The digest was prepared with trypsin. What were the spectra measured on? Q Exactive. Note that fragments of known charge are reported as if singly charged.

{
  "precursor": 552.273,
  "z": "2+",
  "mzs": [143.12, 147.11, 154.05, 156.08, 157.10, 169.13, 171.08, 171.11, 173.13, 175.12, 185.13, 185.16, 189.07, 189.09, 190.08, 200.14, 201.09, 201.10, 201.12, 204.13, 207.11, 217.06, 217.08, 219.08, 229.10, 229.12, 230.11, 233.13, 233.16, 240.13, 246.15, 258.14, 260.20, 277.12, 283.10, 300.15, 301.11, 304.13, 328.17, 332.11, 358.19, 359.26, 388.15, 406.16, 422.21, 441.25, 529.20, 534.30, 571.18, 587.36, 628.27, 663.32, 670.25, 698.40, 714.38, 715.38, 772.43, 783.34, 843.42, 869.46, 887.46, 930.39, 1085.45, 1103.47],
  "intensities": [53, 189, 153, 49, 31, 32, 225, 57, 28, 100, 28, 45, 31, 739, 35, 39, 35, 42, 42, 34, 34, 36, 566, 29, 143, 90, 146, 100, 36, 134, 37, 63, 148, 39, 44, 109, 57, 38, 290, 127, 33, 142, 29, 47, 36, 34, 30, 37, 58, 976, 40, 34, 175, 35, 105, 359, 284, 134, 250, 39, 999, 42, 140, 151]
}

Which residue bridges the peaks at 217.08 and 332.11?
Delta = 115.03; match: aspartate (D) (residue mass 115.03).

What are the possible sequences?
  SEDGQPMVLK	99%

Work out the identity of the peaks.
* 147.11 = y1
* 189.09 = a2
* 201.10 = int PM-CO
* 217.08 = b2
* 229.10 = int PM
* 260.20 = y2
* 301.11 = int DGQ
* 328.17 = int PMV
* 332.11 = b3
* 359.26 = y3
* 441.25 = int PMVL
* 587.36 = y5
* 772.43 = y7
* 869.46 = y8-H2O
* 887.46 = y8

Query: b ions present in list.
b2 and b3.

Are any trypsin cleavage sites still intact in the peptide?
Missed sites: 0.

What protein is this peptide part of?
Lysine-specific demethylase 3B (KDM3B, Q7LBC6), residues 1475 to 1484.

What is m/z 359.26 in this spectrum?
Peak m/z 359.26 -> y3: the last 3 residues (VLK), charge 1+.